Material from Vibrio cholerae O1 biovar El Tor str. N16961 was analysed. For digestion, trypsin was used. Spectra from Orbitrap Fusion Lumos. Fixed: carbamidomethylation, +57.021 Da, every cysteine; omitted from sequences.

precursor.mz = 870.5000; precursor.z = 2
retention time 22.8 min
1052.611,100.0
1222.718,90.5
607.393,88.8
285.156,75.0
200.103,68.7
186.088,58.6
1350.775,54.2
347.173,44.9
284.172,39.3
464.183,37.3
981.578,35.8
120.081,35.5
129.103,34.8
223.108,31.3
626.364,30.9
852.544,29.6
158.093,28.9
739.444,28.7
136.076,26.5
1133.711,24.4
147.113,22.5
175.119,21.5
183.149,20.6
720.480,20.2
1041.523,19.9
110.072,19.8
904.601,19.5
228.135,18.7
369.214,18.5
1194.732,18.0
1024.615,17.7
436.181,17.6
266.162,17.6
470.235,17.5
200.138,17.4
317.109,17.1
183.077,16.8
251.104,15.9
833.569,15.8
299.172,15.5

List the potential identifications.
AQFLM[+15.9949]TQALLPLLHK (0.99)

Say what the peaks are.
607.393 y5
200.103 b2
347.173 b3
284.172 y2
120.081 immonium F
129.103 y1-H2O
1133.711 y10
147.113 y1
720.480 y6
110.072 immonium H
904.601 y8
266.162 y2-H2O
183.077 b2-NH3
833.569 y7

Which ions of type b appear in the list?
b2 and b3.

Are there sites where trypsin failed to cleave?
The peptide contains none.

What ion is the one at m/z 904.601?
m/z 904.601, ion y8, the last 8 residues (ALLPLLHK), charge 1+.

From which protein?
Oxidoreductase, short-chain dehydrogenase/reductase family (VC_1059, Q9KT46), residues 127 to 141.